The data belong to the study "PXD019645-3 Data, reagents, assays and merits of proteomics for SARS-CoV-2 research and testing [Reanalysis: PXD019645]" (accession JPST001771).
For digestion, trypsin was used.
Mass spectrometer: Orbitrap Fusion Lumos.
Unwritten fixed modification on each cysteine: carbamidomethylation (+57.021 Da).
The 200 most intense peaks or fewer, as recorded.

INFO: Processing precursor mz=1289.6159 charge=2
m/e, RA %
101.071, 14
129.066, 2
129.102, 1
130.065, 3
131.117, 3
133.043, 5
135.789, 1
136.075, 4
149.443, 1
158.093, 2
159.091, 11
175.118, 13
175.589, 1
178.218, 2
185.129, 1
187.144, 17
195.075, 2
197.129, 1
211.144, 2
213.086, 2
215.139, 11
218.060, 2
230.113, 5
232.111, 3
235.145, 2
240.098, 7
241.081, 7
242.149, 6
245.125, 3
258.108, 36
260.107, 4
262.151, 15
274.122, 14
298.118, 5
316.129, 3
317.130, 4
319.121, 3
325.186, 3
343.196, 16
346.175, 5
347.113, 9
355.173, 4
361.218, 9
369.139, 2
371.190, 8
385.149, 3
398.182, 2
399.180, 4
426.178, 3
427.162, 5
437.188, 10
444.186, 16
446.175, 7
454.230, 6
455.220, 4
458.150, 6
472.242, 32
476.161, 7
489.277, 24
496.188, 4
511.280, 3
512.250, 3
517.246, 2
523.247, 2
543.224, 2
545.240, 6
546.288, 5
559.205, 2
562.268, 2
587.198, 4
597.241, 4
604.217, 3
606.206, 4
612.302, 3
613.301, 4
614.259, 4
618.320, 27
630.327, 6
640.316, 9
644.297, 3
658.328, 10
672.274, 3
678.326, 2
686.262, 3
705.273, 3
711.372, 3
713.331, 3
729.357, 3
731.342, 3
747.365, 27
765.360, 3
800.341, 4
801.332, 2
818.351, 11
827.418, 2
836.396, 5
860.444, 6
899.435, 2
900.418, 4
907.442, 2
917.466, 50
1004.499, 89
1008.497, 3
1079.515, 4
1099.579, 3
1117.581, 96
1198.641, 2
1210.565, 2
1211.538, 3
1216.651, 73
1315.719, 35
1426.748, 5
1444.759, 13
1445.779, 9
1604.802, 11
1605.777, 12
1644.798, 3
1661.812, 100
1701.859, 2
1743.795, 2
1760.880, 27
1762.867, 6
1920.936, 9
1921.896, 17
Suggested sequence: TLQEWCVGCEVVLSGIEEQVSR, almost certain
Intensity explained: 75%; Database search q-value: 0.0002; Order not fixed by the main ion series: T1-L2, W5-C6
Ions assigned:
mz,ion
175.118,y1+
262.151,y2+
361.218,y3+
489.277,y4+
618.320,y5+
747.365,y6+
860.444,y7+
917.466,y8+
1004.499,y9+
1117.581,y10+
1216.651,y11+
1315.719,y12+
1444.759,y13+
1604.802,y14+
1661.812,y15+
1760.880,y16+
215.139,b2+
343.196,b3+
472.242,b4+
818.351,b6+
158.093,y1-NH3+
245.125,y2-NH3+
729.357,y6-H2O+
1099.579,y10-H2O+
1198.641,y11-H2O+
1426.748,y13-H2O+
1644.798,y15-NH3+
197.129,b2-H2O+
325.186,b3-H2O+
454.230,b4-H2O+
800.341,b6-H2O+
187.144,a2+
218.060,GC internal
230.113,QE-CO internal
232.111,CV-CO internal
240.098,QE-H2O internal
242.149,LQ internal
258.108,QE internal
260.107,CV internal
298.118,EW-H2O internal
316.129,EW internal
317.130,CVG internal
371.190,LQE internal
426.178,QEW-H2O internal
444.186,QEW internal
458.150,EWC-H2O internal
476.161,EWC internal
604.217,QEWC internal
101.071,immonium Q
133.043,immonium C(cam)
159.091,immonium W